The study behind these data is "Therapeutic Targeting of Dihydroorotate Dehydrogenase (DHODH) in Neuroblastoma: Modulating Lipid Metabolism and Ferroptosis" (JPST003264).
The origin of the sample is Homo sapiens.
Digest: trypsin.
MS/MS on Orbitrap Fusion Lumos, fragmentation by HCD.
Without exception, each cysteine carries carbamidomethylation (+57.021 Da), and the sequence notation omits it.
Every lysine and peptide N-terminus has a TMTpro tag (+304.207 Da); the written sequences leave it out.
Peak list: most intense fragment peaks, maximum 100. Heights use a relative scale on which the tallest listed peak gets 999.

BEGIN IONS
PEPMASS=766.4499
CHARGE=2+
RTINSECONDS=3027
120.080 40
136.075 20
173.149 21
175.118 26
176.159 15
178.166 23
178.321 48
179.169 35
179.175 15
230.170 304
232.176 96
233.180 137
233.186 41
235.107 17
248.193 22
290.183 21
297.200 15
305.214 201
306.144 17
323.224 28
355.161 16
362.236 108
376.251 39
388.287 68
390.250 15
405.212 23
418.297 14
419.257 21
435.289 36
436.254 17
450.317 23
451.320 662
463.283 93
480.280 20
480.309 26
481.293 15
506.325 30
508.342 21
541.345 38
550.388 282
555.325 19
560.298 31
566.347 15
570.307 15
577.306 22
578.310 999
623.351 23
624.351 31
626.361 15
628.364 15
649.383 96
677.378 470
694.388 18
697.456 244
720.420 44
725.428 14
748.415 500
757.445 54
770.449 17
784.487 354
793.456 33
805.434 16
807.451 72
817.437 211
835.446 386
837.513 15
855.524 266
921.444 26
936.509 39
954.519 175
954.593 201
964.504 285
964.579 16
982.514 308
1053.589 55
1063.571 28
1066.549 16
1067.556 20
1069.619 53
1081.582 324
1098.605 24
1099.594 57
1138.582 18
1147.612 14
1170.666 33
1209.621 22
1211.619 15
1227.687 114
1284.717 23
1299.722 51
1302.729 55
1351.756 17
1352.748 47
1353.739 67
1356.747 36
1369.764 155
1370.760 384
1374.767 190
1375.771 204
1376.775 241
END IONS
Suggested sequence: GTDVASFVK
Posterior probability: 0.99
Precursor mass error: -3.3 ppm
Bonds covered: 8 of 8
From protein: Dual specificity mitogen-activated protein kinase kinase 6 (MAP2K6, P52564)
Protein's organism: Homo sapiens
Stretches of unproven order: none
What each peak is:
m/z 451.320: y1
m/z 550.388: y2
m/z 697.456: y3
m/z 784.487: y4
m/z 855.524: y5
m/z 954.593: y6
m/z 1069.619: y7
m/z 1170.666: y8
m/z 362.236: b1
m/z 463.283: b2
m/z 578.310: b3
m/z 677.378: b4
m/z 748.415: b5
m/z 835.446: b6
m/z 982.514: b7
m/z 1081.582: b8
m/z 837.513: y5-H2O
m/z 419.257: y5-H2O^2+
m/z 560.298: b3-H2O
m/z 817.437: b6-H2O
m/z 964.504: b7-H2O
m/z 1063.571: b8-H2O
m/z 435.289: a2
m/z 649.383: a4
m/z 720.420: a5
m/z 807.451: a6
m/z 954.519: a7
m/z 1053.589: a8
m/z 757.445: prec-H2O^2+
m/z 235.107: int SF
m/z 306.144: int ASF
m/z 405.212: int VASF
m/z 120.080: Imm-F
m/z 305.214: tag ion